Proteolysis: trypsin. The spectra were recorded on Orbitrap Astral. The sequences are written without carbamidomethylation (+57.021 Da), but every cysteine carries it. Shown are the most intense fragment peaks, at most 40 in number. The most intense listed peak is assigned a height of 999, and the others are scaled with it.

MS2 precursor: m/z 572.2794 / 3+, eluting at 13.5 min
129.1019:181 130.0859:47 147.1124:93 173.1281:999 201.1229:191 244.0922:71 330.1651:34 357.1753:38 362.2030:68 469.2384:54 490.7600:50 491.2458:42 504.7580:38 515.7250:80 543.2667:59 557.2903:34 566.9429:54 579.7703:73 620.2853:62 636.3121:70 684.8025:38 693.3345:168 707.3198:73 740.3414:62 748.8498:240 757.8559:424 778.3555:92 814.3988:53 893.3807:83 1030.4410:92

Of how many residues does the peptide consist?
Residue count: 15.

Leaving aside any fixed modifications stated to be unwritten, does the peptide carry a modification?
Negative.

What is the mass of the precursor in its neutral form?
1713.816 Da. Working: subtract the proton mass 1.00728 from the m/z, then multiply by 3.

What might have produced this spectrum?
SLENLKHDASEESQK
Match confidence: 0.99

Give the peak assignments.
147.1124: y1
362.2030: y3
491.2458: y4
620.2853: y5
707.3198: y6
778.3555: y7
893.3807: y8
1030.4410: y9
515.7250: y9++
579.7703: y10++
636.3121: y11++
693.3345: y12++
757.8559: y13++
814.3988: y14++
543.2667: y14+++
201.1229: b2
330.1651: b3
557.2903: b5
469.2384: b8++
504.7580: b9++
129.1019: y1-H2O
130.0859: y1-NH3
748.8498: y13-H2O++
173.1281: a2
244.0922: int EN
357.1753: int LEN